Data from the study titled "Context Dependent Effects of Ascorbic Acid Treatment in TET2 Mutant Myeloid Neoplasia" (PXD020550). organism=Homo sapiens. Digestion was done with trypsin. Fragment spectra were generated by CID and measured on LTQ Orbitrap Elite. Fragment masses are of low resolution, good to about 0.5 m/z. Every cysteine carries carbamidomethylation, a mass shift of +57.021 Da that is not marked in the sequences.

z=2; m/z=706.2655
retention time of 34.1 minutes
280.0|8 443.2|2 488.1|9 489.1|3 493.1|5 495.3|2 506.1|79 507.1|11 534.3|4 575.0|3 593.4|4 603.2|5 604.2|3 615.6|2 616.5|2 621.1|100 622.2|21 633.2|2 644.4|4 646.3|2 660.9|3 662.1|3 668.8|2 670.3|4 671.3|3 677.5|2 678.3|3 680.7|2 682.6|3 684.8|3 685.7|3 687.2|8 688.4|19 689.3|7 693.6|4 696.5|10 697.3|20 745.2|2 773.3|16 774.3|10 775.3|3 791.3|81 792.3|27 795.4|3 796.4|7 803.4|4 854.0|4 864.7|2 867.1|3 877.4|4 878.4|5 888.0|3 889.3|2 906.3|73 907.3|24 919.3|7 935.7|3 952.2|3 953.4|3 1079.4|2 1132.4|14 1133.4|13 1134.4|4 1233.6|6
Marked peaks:
280.0 → y2
506.1 → y4
791.3 → y7
919.3 → y8
1079.4 → y9
493.1 → b4
678.3 → b6
906.3 → b8
1132.4 → b10
1233.6 → b11
488.1 → y4-H2O
889.3 → b8-NH3
621.1 → y5 or b5
773.3 → b7-H2O or y7-H2O
697.3 → precursor-H2O 2+
507.1 → y4 iso1
792.3 → y7 iso1
907.3 → b8 iso1
First choice: TCACQGLDPETC
ID confidence: confident
Modifications: only the fixed ones
Chemical formula: C53H86N16O23S3
Monoisotopic mass: 1410.5214 Da
Share of listed intensity explained: 70%
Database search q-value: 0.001
Source protein: Methylcytosine dioxygenase TET2 (TET2, Q6N021)
Observed mass: 1410.516 Da
Stretches of unproven order: T1-A3, L7-D8, P9-E10